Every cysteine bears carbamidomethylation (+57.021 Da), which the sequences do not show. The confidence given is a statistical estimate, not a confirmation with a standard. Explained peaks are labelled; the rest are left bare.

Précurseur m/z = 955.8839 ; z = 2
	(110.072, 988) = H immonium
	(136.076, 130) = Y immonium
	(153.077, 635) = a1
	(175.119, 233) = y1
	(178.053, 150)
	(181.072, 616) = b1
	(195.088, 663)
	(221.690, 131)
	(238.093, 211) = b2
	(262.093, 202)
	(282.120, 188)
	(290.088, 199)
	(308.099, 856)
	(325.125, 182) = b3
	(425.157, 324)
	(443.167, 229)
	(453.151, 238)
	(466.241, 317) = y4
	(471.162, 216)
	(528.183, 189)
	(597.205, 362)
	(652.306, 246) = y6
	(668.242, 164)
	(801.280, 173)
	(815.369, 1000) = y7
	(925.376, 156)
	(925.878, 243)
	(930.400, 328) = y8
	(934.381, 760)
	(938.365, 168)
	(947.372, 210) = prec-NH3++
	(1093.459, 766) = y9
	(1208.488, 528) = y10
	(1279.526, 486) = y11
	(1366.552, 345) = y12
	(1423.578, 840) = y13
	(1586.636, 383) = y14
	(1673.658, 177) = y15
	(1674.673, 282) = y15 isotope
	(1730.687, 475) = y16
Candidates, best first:
1) (+43.01)-HGSYGSADYDYGESGFR 90%
Elemental formula: C82H107N23O31; Theoretical neutral mass: 1909.7503 Da; Error: +1.5 ppm; Matched intensity: 63%; Protein match: Filaggrin (FLG, P20930); Residues: 3976-3992; Species: Homo sapiens; Neutral mass: 1909.753 Da

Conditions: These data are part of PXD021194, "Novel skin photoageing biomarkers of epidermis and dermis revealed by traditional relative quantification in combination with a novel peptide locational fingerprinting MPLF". Source organism: Homo sapiens. Sample conditions: material: skin epidermis. Digestion of the proteins employed trypsin. Instrument used: Q Exactive. Fragmentation used: HCD.